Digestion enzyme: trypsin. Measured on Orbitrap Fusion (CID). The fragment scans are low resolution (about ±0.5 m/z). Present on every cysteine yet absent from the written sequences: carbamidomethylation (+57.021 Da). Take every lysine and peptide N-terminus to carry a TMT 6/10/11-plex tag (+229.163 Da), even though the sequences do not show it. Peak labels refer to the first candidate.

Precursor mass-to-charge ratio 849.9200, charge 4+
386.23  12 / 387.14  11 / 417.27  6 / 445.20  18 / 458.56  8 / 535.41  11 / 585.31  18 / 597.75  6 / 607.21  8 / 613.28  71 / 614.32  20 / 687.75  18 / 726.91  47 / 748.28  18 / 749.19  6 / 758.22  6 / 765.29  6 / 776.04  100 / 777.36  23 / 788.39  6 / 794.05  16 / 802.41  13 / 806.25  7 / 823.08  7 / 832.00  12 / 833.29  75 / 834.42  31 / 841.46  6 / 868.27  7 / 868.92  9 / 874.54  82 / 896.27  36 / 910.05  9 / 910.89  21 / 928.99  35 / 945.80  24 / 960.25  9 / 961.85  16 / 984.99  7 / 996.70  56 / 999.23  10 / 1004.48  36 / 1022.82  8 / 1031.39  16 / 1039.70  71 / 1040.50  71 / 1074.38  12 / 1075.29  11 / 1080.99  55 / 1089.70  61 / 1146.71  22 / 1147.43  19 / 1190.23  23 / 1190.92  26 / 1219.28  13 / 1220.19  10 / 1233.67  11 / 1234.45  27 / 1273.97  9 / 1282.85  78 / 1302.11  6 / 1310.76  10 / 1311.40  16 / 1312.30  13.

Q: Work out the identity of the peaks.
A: 874.54 y22+++, 1282.85 y21++, 833.29 b7, 613.28 b5, 1040.50 y16++, 1089.70 y17++, 996.70 y15++, 726.91 y17+++, 1004.48 b25+++, 928.99 y23+++, 834.42 b7 13C, 1234.45 y20++, 1190.92 y19++, 945.80 y14++, 614.32 b5 13C, 1147.43 y18++, 585.31 a5, 445.20 b3, 748.28 a6, 1311.40 y22++, 794.05 y19+++, 1219.28 b11, 802.41 y11++, 386.23 y3, 1220.19 b11 13C, 1022.82 y27+++, 823.08 y20+++, 984.99 y25+++, 765.29 y18+++, 758.22 b6-H2O, 1302.11 y22-H2O++

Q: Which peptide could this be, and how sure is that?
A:
1. TGGPAYGPSSDVSTASETESEKREEPNR (prob. 0.99)

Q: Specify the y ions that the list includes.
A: y3, y11, y14, y15, y16, y17, y18, y19, y20, y21, y22, y23, y25 and y27.